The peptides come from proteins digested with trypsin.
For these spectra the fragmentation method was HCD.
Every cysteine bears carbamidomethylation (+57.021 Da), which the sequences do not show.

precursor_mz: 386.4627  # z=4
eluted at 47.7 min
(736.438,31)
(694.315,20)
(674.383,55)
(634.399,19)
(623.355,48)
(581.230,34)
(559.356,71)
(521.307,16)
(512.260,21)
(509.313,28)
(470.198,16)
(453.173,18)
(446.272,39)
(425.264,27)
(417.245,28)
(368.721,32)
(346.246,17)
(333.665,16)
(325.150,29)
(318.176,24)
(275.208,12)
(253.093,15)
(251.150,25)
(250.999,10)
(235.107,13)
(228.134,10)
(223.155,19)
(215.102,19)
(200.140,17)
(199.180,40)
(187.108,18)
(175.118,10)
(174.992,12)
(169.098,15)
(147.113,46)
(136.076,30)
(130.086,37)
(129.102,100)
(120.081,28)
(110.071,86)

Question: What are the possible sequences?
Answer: AEHDQLLLNYAKK
Certainty: 0.99
Other possibilities: n/a

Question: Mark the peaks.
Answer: imm H = 110.071; y1-H2O+ = 129.102; y1-NH3+ = 130.086; imm Y = 136.076; y1+ = 147.113; int. AK = 200.140; int. LN = 228.134; int. YA = 235.107; int. HD = 253.093; y2+ = 275.208; y3+ = 346.246; y6++ = 368.721; y7++ = 425.264; b4+ = 453.173; y4+ = 509.313; b5+ = 581.230; y5+ = 623.355; b6+ = 694.315; y6+ = 736.438

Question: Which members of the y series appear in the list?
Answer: y1, y2, y3, y4, y5, y6 and y7.

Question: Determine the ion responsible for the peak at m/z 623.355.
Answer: The signal at m/z 623.355 corresponds to y5+, namely the last 5 residues (NYAKK), charge 1+.

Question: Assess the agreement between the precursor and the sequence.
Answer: The calculated value is m/z 386.4623, and the resulting error is +1.0 ppm.